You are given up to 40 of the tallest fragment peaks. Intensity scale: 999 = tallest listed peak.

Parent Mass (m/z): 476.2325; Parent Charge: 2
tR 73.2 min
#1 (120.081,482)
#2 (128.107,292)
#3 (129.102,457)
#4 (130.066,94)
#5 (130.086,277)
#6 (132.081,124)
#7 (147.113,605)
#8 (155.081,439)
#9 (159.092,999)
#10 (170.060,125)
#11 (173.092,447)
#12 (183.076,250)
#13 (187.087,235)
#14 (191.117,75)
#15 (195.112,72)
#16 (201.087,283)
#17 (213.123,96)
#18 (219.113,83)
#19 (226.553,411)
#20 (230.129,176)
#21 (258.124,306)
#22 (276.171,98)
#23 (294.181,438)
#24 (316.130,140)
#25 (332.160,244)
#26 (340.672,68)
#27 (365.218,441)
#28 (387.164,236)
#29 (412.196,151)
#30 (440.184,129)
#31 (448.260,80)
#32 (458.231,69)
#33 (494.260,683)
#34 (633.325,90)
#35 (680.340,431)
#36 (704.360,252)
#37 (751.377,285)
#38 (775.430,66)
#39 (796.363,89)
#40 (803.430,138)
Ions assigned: y1 +K = 147.113, y2 +F = 294.181, y3 +A = 365.218, y4 +E = 494.260, y5 +W = 680.340, y5(2+) = 340.672, y6 +A = 751.377, b2 +EA = 201.087, y1-18 = 129.102, y1-17 = 130.086, y2-18 = 276.171, y5-17(2+) = 332.160, b2-18 = 183.076, a2 = 173.092, AF-28 internal = 191.117, AF internal = 219.113, AW-28 internal = 230.129, AW internal = 258.124, WE internal = 316.130, AWE internal = 387.164, imm F = 120.081, imm W = 159.092
Proposed peptides:
1) EAAWEAFK (confidence 99%)
Modifications: none
Molecular formula: C45H62N10O13
Theoretical neutral mass: 950.4498 Da
Cleavages seen: 6 of 7
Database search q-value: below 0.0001
Source protein: L-glutamate gamma-semialdehyde dehydrogenase (Ferpe_1995, H9UEV0)
Neutral mass: 950.450 Da
Peptide ends: one end was not made by the enzyme
Order not fixed by the main ion series: E1-A2

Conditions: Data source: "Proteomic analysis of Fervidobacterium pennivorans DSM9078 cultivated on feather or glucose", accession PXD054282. Sample organism: Fervidobacterium pennivorans DSM 9078. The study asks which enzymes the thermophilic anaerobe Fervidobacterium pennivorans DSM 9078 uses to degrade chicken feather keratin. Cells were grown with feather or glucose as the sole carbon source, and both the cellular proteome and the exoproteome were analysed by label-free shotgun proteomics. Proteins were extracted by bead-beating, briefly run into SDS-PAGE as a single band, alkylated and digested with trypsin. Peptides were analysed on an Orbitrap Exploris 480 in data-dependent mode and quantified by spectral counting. Recorded for this sample: strain: DSM 9078; genome: CP003260. Digest: trypsin. Acquisition was done on Orbitrap Exploris 480.